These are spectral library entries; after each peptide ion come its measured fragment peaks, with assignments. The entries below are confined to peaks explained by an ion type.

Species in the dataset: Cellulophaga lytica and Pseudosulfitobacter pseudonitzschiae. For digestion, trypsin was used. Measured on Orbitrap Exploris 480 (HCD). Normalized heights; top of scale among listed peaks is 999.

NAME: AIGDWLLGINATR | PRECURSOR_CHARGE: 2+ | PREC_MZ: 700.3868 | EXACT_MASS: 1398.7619
| M/Z | RA | annotation |
| ----- | ----- | ----- |
| 157.13 | 568 | a2 |
| 159.09 | 117 | Imm-W |
| 175.12 | 124 | y1 |
| 185.13 | 313 | b2 |
| 242.15 | 67 | b3 |
| 302.11 | 59 | internal-DW |
| 357.18 | 104 | b4 |
| 359.14 | 143 | internal-GDW |
| 444.23 | 64 | y4-NH3 |
| 461.25 | 129 | y4 |
| 472.22 | 89 | internal-IGDW |
| 525.24 | 54 | b5-H2O |
| 543.26 | 172 | b5 |
| 574.33 | 105 | y5 |
| 613.34 | 67 | y6-H2O |
| 628.35 | 64 | a6 |
| 631.35 | 999 | y6 |
| 656.34 | 160 | b6 |
| 691.39 | 127 | precursor-H2O++ |
| 691.89 | 172 | precursor-NH3++ |
| 744.44 | 919 | y7 |
| 769.43 | 61 | b7 |
| 857.52 | 455 | y8 |
| 1043.60 | 237 | y9 |
| 1158.64 | 106 | y10 |
| 1215.65 | 592 | y11 |
$$$$
Confidence in the match: high

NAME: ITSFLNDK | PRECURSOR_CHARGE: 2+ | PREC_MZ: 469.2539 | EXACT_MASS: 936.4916
| M/Z | RA | annotation |
| ----- | ----- | ----- |
| 120.08 | 47 | Imm-F |
| 129.10 | 181 | y1-H2O |
| 130.09 | 66 | y1-NH3 |
| 147.11 | 133 | y1 |
| 187.14 | 526 | a2 |
| 197.13 | 116 | b2-H2O |
| 215.14 | 254 | b2 |
| 262.14 | 93 | y2 |
| 359.15 | 93 | y3-NH3 |
| 376.18 | 320 | y3 |
| 449.24 | 47 | b4 |
| 472.24 | 59 | y4-NH3 |
| 489.27 | 221 | y4 |
| 636.34 | 177 | y5 |
| 705.37 | 47 | y6-H2O |
| 723.37 | 999 | y6 |
| 806.40 | 60 | y7-H2O |
| 824.42 | 770 | y7 |
$$$$
Confidence in the match: high

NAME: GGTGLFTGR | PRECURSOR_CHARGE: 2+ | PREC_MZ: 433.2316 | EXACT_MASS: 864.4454
| M/Z | RA | annotation |
| ----- | ----- | ----- |
| 120.08 | 101 | Imm-F |
| 175.12 | 47 | y1 |
| 198.09 | 60 | b3-H2O |
| 216.10 | 46 | b3 |
| 232.14 | 76 | y2 |
| 255.11 | 170 | b4-H2O |
| 273.12 | 32 | b4 |
| 318.18 | 32 | internal-GLF |
| 333.19 | 212 | y3 |
| 367.20 | 192 | y7-H2O++ |
| 368.19 | 132 | b5-H2O |
| 395.71 | 139 | y8-H2O++ |
| 480.26 | 999 | y4 |
| 593.34 | 298 | y5 |
| 650.36 | 489 | y6 |
$$$$
Confidence in the match: high